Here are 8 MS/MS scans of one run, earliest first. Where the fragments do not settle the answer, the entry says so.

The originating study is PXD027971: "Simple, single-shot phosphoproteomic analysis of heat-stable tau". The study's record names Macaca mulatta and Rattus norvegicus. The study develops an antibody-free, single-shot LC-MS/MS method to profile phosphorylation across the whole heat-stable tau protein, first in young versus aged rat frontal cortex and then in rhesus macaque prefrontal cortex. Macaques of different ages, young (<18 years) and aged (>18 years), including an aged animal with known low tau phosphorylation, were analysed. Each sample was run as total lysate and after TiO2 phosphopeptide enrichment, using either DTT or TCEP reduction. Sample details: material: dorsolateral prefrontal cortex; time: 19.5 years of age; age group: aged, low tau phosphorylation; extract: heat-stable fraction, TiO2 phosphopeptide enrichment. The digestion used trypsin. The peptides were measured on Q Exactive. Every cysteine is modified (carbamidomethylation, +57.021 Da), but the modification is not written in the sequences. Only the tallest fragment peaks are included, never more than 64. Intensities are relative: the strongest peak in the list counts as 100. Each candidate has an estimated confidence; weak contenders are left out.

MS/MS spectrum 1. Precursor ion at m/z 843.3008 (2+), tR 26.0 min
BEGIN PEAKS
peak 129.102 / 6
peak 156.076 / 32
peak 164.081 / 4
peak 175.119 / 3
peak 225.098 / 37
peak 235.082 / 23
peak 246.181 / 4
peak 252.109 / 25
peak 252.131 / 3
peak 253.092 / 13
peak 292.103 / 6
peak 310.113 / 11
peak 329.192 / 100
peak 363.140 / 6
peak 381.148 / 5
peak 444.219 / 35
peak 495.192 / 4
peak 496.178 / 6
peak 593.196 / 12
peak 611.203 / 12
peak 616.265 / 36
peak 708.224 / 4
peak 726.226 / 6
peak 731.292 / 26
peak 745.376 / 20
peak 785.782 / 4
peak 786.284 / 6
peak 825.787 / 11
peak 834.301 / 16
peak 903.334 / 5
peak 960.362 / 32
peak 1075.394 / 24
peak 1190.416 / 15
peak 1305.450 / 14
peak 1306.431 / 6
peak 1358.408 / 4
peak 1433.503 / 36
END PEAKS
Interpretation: NHGADDDGGDDGDDGPR selected as M+1 (90%)
Interpreted peaks: {"y1+": 175.12, "b2-NH3+": 235.08, "b2+": 252.11, "b3-NH3+": 292.10, "y3+": 329.19, "b4-NH3+": 363.14, "internal-HGAD": 381.15, "y4+": 444.22, "b5+": 495.19, "b6-NH3+": 593.20, "y6+": 616.27, "b7-NH3+": 708.22, "y7+": 731.29, "y16++": 785.78, "y16++ 13C": 786.28, "y9+": 903.33, "y10+": 960.36, "y11+": 1075.39, "y12+": 1190.42, "y13+": 1305.45, "y15+": 1433.50}

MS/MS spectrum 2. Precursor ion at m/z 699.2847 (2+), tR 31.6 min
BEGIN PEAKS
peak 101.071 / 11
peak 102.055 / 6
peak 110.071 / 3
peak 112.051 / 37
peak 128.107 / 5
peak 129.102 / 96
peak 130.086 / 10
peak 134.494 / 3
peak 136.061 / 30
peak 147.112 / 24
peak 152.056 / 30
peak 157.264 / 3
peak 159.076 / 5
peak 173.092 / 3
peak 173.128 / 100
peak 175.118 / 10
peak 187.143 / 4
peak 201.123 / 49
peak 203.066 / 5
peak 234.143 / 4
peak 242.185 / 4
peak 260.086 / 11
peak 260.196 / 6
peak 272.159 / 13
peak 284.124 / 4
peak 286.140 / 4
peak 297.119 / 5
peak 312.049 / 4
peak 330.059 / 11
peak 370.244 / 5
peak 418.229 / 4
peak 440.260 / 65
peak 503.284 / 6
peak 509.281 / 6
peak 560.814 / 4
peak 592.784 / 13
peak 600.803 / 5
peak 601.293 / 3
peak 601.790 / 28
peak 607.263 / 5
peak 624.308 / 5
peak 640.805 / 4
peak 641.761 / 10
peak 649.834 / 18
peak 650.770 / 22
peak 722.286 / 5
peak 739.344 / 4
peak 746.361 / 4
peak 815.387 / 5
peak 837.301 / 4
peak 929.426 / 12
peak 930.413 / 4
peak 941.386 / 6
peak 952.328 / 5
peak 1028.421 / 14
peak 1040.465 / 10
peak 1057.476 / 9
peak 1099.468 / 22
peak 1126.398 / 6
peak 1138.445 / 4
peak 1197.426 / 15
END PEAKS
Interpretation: TVASSDDDS[Phospho]PPAR (99%)
Interpreted peaks: {"internal-AS": 159.08, "a2+": 173.13, "y1+": 175.12, "b2+": 201.12, "internal-SD": 203.07, "b3+": 272.16, "y4+": 440.26, "y5-H3PO4+": 509.28, "y5+": 607.26, "y6-H3PO4+": 624.31, "y6+": 722.29, "y7-H3PO4+": 739.34, "y7+": 837.30, "y9-H3PO4+": 941.39, "y8+": 952.33, "y10-H3PO4+": 1028.42, "y11-H3PO4+": 1099.47, "y10+": 1126.40, "y11+": 1197.43}

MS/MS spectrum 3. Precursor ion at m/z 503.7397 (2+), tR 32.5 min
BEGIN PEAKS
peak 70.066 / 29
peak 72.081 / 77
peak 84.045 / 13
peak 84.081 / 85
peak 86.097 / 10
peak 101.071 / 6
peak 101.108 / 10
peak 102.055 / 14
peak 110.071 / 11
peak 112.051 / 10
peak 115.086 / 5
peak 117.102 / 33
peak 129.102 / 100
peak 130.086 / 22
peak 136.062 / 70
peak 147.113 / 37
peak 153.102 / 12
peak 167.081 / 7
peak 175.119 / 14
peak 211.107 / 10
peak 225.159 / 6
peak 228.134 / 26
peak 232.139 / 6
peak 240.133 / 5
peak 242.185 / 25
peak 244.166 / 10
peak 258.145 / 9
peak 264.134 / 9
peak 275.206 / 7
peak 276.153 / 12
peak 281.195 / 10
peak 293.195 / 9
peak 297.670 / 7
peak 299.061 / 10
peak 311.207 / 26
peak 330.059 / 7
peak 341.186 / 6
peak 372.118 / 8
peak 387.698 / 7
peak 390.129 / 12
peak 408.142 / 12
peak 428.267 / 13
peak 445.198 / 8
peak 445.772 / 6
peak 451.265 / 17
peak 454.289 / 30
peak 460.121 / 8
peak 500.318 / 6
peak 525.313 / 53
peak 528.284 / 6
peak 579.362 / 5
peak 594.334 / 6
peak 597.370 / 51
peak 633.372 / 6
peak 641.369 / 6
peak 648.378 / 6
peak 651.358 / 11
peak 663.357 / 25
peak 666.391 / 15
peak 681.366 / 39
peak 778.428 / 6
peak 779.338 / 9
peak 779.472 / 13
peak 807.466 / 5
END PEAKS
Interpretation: VQSS[Phospho]PPVGR (95%)
Interpreted peaks: {"immonium P": 70.07, "immonium V": 72.08, "immonium Q-NH3": 84.05, "immonium Q": 101.07, "y1+": 175.12, "b2-NH3+": 211.11, "b2+": 228.13, "y2+": 232.14, "y6-H3PO4++": 297.67, "y7-H3PO4++": 341.19, "y8-H2O++": 445.20, "y5+": 525.31, "y6-H3PO4+": 594.33, "y7-H3PO4+": 681.37, "y7+": 779.34}

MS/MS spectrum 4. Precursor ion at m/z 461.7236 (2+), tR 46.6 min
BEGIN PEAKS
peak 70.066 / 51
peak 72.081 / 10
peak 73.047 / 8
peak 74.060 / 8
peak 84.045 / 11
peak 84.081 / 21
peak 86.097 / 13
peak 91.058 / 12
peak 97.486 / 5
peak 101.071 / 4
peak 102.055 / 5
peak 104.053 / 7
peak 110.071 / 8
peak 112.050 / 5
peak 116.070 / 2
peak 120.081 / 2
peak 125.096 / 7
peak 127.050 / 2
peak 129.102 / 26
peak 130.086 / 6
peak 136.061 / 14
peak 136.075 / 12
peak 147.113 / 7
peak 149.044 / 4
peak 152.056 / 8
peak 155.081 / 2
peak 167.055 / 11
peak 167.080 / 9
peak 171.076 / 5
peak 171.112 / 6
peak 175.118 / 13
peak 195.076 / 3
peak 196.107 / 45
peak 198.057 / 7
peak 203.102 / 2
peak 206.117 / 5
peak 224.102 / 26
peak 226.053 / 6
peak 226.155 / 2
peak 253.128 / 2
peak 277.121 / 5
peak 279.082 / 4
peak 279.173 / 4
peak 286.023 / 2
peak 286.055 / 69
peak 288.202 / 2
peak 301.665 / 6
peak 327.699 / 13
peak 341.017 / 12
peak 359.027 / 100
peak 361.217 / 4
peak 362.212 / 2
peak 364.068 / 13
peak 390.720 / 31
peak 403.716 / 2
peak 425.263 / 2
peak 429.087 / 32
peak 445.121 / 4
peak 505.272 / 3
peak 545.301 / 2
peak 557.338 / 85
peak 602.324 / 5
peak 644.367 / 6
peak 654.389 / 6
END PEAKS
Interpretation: TS[Phospho]PPVSVR (95%)
Interpreted peaks: {"immonium P": 70.07, "immonium V": 72.08, "a1+": 74.06, "b2-H3PO4+": 171.08, "y1+": 175.12, "y5++": 279.17, "y6++": 327.70, "y3+": 361.22, "y7-H3PO4++": 362.21, "y5+": 557.34, "y6+": 654.39}

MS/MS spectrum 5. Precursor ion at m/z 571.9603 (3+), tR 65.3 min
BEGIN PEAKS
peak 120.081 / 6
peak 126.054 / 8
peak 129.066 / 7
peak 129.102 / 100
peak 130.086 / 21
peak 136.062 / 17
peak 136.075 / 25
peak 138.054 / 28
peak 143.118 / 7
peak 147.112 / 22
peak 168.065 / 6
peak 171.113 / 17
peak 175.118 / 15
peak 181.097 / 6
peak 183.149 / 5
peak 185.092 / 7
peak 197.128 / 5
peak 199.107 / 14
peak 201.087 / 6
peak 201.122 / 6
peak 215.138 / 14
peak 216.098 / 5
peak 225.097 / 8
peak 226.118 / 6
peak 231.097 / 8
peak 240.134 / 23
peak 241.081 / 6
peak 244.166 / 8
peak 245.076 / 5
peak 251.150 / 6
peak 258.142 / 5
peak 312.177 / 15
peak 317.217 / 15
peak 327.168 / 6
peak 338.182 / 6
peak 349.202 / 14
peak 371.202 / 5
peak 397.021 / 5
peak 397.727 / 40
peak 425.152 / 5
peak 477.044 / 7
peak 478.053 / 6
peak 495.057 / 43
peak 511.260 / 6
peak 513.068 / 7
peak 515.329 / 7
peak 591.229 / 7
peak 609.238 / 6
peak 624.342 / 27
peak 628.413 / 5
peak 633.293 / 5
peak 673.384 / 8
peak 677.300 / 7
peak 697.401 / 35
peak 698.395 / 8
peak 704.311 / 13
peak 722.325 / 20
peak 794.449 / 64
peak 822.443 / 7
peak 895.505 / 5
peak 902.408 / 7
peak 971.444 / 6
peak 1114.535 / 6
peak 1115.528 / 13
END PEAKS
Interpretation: S[Phospho]RTPSLPTPPAREPK (55%) / SRT[Phospho]PSLPTPPAREPK (45%)
Interpreted peaks (first sequence): {"y1-H2O+": 129.10, "y1-NH3+": 130.09, "y1+": 147.11, "y2+": 244.17, "y6++": 349.20, "y7++": 397.73, "b3+": 425.15, "b5-H3PO4+": 511.26, "b5-H2O+": 591.23, "b5+": 609.24, "b6-H3PO4+": 624.34, "y6+": 697.40, "b6-H2O+": 704.31, "b6+": 722.33, "y7+": 794.45, "b8-H3PO4+": 822.44, "y8+": 895.51, "b8-H2O+": 902.41, "b10+": 1114.54}

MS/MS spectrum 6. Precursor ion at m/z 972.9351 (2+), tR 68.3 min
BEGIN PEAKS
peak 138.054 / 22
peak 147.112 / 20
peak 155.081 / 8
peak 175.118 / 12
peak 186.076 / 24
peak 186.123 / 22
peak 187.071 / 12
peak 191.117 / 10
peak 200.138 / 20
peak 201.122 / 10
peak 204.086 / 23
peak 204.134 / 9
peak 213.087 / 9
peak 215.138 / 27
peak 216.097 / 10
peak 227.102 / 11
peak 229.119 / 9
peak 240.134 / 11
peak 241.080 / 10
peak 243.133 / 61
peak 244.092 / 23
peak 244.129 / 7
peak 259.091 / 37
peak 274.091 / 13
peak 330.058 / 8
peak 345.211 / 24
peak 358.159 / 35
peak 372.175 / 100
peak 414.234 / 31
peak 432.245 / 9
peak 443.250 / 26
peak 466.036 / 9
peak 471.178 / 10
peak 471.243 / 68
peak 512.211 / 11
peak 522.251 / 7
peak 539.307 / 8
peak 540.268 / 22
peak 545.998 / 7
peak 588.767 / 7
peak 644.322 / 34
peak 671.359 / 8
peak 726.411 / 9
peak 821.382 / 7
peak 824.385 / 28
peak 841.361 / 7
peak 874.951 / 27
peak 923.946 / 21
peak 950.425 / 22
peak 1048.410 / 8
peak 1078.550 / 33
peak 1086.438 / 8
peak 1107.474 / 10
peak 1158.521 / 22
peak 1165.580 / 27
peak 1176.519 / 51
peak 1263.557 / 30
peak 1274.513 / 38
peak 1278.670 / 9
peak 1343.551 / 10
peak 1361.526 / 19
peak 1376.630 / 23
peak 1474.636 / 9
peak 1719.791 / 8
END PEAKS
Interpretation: IEEVLSPEGS[Phospho]PSKS[Phospho]PTK (90%) / IEEVLSPEGS[Phospho]PS[Phospho]KSPTK (5%)
Interpreted peaks (first sequence): {"y1+": 147.11, "internal-EG": 187.07, "internal-LS": 201.12, "a2+": 215.14, "internal-PE": 227.10, "internal-EV": 229.12, "internal-EE-H2O": 241.08, "b2+": 243.13, "internal-EE": 259.09, "y3+": 345.21, "internal-EEV": 358.16, "b3+": 372.18, "y4-H3PO4+": 414.23, "a4+": 443.25, "b4+": 471.24, "y4+": 512.21, "y11-H3PO4++": 588.77, "b6+": 671.36, "y7-H3PO4+": 726.41, "y7+": 824.39, "prec-H3PO4++": 923.95, "y9-H3PO4+": 950.43, "y9+": 1048.41, "y11-H3PO4+": 1176.52, "y12-H3PO4+": 1263.56, "y11+": 1274.51, "y12+": 1361.53, "y13-H3PO4+": 1376.63, "y13+": 1474.64}

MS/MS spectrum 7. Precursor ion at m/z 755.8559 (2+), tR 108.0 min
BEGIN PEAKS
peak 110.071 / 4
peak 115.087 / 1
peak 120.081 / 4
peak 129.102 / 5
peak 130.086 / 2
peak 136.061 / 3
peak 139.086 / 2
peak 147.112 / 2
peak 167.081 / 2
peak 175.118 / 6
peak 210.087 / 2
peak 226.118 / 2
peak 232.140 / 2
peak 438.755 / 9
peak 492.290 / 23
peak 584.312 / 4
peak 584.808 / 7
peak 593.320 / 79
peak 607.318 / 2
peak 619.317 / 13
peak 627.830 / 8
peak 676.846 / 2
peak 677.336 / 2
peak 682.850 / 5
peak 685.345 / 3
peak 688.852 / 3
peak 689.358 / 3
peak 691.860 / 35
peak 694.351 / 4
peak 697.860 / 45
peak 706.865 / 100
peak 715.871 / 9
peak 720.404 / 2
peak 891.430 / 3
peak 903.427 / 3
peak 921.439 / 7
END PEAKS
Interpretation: ASS[Phospho]PPDRIDIFGR (95%)
Interpreted peaks: {"immonium F": 120.08, "y1+": 175.12, "y2+": 232.14, "y7++": 438.76, "y4+": 492.29, "y10-H2O++": 584.31, "y10-NH3++": 584.81, "y10++": 593.32, "y5+": 607.32, "y11-H3PO4++": 627.83, "internal-PPDRID": 694.35, "prec-H3PO4++": 706.87, "y6+": 720.40, "b9-H3PO4+": 921.44}

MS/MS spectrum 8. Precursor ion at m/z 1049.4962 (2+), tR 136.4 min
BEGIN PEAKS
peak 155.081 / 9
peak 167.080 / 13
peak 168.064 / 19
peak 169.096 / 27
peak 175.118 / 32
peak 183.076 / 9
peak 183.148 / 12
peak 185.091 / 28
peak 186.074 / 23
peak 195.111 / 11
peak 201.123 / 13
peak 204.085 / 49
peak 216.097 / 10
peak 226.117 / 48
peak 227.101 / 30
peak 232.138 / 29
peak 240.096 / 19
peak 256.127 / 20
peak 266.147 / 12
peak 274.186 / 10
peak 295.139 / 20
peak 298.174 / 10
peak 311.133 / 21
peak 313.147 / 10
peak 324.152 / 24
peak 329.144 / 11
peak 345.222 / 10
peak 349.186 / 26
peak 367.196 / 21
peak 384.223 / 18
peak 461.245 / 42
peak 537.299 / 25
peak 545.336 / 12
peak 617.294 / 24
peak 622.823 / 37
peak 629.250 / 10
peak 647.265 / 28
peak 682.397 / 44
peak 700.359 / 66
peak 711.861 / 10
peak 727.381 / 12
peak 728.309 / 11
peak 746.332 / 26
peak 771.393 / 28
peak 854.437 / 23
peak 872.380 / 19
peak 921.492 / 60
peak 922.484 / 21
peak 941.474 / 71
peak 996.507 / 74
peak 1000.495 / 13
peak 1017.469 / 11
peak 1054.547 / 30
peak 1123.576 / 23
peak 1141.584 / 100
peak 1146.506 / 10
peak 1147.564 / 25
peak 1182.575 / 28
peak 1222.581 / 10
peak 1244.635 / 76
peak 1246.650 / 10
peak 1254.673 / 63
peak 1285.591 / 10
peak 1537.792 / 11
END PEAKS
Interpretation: VSFEDS[Phospho]VISLSGDHSIIGR (65%) / VS[Phospho]FEDSVISLSGDHSIIGR (30%)
Interpreted peaks (first sequence): {"b2-H2O+": 169.10, "y1+": 175.12, "y2+": 232.14, "y3+": 345.22, "y5+": 545.34, "b6-H3PO4+": 647.27, "y6+": 682.40, "b7-H3PO4+": 746.33, "y8+": 854.44, "y9+": 941.47, "prec-H3PO4++": 1000.50, "y10+": 1054.55, "y11-H2O+": 1123.58, "y11+": 1141.58, "y12+": 1254.67, "y15-H3PO4+": 1537.79}